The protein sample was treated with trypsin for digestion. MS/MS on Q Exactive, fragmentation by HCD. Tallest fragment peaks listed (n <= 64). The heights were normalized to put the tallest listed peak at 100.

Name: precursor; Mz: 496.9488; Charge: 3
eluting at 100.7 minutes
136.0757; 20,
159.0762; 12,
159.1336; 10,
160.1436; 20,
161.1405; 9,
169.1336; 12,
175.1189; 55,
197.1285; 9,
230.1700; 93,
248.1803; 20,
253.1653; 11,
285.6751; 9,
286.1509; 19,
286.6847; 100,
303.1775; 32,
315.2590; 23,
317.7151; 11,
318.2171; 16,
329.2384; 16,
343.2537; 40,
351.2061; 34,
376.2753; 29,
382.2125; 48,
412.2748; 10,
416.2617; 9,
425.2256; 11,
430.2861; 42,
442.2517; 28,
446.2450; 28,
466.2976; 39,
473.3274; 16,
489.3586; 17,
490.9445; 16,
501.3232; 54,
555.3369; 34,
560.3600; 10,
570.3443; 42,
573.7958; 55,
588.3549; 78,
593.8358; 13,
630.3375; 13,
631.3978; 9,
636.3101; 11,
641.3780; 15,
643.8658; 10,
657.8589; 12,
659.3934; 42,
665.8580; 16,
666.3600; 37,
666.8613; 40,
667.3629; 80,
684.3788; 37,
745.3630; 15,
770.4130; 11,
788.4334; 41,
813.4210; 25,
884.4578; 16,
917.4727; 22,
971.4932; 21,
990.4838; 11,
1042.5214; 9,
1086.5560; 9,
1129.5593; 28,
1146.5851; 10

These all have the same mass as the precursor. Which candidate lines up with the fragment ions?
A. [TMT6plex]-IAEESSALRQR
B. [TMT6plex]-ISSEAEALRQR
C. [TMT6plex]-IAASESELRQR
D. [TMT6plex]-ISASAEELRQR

Answer: D

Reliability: confident
Labelled peaks: int. SA 159.0762; y1 175.1189; whole tag 230.1700; y2-17 286.1509; y4(2+) 286.6847; y2 303.1775; a1 315.2590; b1 343.2537; y5(2+) 351.2061; b2-18 412.2748; b2 430.2861; y3-17 442.2517; a3 473.3274; precursor-18(3+) 490.9445; b3 501.3232; y4-17 555.3369; a4 560.3600; b4-18 570.3443; y10(2+) 573.7958; b4 588.3549; b9(2+) 593.8358; a5 631.3978; b5-18 641.3780; b10(2+) 657.8589; b5 659.3934; y5-17 684.3788; b6 788.4334; y6-17 813.4210; y7-17 884.4578; b7 917.4727; y8-17 971.4932; y9-17 1042.5214; y10-17 1129.5593; y10 1146.5851